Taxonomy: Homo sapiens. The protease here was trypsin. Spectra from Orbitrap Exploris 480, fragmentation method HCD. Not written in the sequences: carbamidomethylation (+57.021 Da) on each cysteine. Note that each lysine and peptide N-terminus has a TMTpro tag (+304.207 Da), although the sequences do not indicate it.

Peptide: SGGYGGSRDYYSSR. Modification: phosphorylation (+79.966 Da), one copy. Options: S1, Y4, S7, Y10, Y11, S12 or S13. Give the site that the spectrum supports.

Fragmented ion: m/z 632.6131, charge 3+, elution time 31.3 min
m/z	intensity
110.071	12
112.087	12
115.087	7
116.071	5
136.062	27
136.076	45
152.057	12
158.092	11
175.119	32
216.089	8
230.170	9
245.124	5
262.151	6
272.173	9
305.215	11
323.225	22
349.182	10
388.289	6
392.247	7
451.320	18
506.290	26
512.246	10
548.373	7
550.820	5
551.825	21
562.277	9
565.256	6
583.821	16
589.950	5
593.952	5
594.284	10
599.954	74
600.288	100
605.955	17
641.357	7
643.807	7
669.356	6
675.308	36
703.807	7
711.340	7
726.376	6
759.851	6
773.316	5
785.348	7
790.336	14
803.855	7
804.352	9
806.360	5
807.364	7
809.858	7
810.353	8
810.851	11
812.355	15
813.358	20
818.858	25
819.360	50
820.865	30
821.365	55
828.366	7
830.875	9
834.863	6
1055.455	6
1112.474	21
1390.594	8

Answer: S7 (SGGYGGS[Phospho]RDYYSSR). Ion evidence (b(4) at 669.356 and b(5) at 726.376) fits S7, not Y4. S7 accounts for y(5) at 675.308 and y(6) at 790.336, which Y10 cannot do. Putting the modification on S7 matches y(4) at 512.246, y(5) at 675.308 and y(6) at 790.336; putting it on Y11 does not.

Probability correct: 99%
Ion assignments:
175.119	y(1)
262.151	y(2)
349.182	y(3)
512.246	y(4)
675.308	y(5)
790.336	y(6)
392.247	b(1)
506.290	b(3)
669.356	b(4)
726.376	b(5)
158.092	y(1)-NH3
245.124	y(2)-NH3
773.316	y(6)-NH3
565.256	y(10)-H3PO4^2
703.807	y(13)-H3PO4^2
562.277	b(9)-H3PO4^2
643.807	b(10)-H3PO4^2
641.357	a(4)
599.954	prec-H3PO4^3
112.087	imm. R-NH3
136.076	imm. Y
305.215	intact tag
600.288	prec-H3PO4^3 M+1